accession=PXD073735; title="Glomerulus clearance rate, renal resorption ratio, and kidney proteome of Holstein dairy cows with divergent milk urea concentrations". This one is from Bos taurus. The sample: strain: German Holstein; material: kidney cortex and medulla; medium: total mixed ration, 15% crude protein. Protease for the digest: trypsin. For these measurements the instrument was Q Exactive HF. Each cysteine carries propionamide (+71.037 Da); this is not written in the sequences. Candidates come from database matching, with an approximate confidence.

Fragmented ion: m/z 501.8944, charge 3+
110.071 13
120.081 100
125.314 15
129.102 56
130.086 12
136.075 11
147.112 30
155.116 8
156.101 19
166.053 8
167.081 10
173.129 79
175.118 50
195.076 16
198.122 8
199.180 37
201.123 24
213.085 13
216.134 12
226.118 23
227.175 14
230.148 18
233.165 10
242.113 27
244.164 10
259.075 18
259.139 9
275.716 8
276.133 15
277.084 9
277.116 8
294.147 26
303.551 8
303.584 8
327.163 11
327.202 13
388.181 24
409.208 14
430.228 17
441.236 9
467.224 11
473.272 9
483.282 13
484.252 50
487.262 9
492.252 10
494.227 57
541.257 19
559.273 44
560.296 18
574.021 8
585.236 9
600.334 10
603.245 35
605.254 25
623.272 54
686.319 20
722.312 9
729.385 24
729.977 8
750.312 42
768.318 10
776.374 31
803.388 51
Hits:
1. EM(ox)SKEFIEAEM(ox)K | 0.99
PTMs: oxidation on M2 and oxidation on M11
Formula: C63H102N14O24S2
Monoisotopic mass: 1502.6633 Da
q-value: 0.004
Organism: Bos taurus
Annotated peaks:
mz,ion
147.112,y1
294.147,y2
494.227,y4
623.272,y5
277.084,b2
768.318,b6
129.102,y1-H2O
130.086,y1-NH3
230.148,y2-CH4SO
277.116,y2-NH3
430.228,y4-CH4SO
559.273,y5-CH4SO
605.254,y5-H2O
213.085,b2-CH4SO
259.075,b2-H2O
603.245,b5-H2O
750.312,b6-H2O
120.081,Imm-F